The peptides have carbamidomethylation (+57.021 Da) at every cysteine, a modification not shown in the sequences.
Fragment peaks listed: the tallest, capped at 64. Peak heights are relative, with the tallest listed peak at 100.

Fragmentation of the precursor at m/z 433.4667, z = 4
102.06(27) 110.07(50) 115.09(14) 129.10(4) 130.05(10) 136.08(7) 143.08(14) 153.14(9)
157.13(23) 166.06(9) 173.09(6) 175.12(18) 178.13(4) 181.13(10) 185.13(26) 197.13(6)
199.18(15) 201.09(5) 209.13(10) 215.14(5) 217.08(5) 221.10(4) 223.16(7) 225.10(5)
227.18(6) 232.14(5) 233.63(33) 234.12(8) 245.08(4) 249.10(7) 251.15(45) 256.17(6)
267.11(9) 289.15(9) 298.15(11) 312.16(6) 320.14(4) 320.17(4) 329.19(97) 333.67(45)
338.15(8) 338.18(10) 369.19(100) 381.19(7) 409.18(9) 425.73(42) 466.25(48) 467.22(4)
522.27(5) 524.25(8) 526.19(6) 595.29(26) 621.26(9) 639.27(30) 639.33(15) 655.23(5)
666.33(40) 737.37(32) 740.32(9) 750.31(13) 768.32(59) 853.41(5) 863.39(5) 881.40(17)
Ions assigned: {"175.12": "y1", "232.14": "y2", "329.19": "y3", "466.25": "y4", "233.63": "y4(2+)", "595.29": "y5", "298.15": "y5(2+)", "666.33": "y6", "333.67": "y6(2+)", "737.37": "y7", "369.19": "y7(2+)", "425.73": "y8(2+)", "251.15": "b2", "338.18": "b3", "467.22": "b4", "524.25": "b5", "639.27": "b6", "320.14": "b6(2+)", "768.32": "b7", "881.40": "b8", "312.16": "y3-17", "289.15": "y5-18(2+)", "320.17": "b3-18", "621.26": "b6-18", "750.31": "b7-18", "863.39": "b8-18", "223.16": "a2", "740.32": "a7", "853.41": "a8", "115.09": "internal AA-28", "143.08": "internal AA", "157.13": "internal LA-28", "173.09": "internal AE-28", "185.13": "internal LA", "199.18": "internal LL-28", "201.09": "internal AE", "217.08": "internal SE", "225.10": "internal HS", "227.18": "internal LL", "245.08": "internal DQ(deam)", "249.10": "internal EH-18", "256.17": "internal LAA", "267.11": "internal EH", "338.15": "internal AEH", "409.18": "internal AAEH", "102.06": "imm E", "110.07": "imm H"}
Assignment: LHSEGDQ(deam)LLAAEHPGR - confident, 99%
PTMs: deamidation on Q7
Elemental formula: C73H115N23O26
Monoisotopic mass: 1729.8384 Da
Intensity explained: 89%
Bonds covered: 14 of 15
Protein match: Periplakin (PPL, O60437)
Residues: 273-288
Organism: Homo sapiens
Residues the ladder does not order: L1-H2

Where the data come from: Organism of origin: Homo sapiens. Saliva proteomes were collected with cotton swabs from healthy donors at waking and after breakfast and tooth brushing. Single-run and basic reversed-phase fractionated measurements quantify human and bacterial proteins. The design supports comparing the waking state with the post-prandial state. The protease used was trypsin. Method used for fragmentation: HCD.